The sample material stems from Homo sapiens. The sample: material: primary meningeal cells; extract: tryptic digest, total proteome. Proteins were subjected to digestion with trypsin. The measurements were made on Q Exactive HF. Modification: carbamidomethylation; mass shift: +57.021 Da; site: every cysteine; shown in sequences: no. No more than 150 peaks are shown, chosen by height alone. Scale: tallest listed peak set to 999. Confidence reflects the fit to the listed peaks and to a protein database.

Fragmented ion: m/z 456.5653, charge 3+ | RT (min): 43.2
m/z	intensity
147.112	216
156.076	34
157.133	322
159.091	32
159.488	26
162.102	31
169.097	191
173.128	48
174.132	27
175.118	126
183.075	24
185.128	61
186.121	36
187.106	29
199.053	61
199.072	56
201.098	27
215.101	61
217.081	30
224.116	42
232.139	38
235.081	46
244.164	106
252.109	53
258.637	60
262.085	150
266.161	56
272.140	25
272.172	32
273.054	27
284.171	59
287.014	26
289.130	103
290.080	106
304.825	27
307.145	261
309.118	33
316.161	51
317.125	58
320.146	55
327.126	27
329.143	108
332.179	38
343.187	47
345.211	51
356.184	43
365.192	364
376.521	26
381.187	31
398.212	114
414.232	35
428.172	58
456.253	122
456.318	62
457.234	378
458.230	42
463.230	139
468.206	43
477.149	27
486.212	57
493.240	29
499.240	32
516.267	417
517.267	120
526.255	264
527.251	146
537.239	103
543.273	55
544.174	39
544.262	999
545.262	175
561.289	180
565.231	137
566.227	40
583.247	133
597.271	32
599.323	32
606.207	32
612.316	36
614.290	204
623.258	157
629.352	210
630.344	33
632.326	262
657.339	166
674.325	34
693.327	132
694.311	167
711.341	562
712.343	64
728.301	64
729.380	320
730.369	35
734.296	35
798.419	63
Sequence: RWNSLPSENHK (99%)
Mods: none
Theoretical neutral mass: 1366.6742 Da
Mass error: -0.1 ppm
Explained intensity: 42%
Cleavages seen: 8 of 10
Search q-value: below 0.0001
From protein: Mitochondrial import receptor subunit TOM34 (TOMM34, Q15785)
Observed mass: 1366.674 Da
Ion assignments: [(147.112, "y1"), (159.091, "imm. W"), (266.161, "y2-H2O"), (284.171, "y2"), (343.187, "b2"), (381.187, "y3-NH3"), (398.212, "y3"), (516.267, "a4"), (517.267, "a4 M+1"), (526.255, "b4-H2O"), (527.251, "y4"), (544.262, "b4"), (545.262, "b4 M+1"), (565.231, "int(PSENH)"), (614.290, "y5"), (629.352, "a5"), (657.339, "b5"), (693.327, "y6-H2O"), (694.311, "y6-NH3"), (711.341, "y6"), (712.343, "y6 M+1")]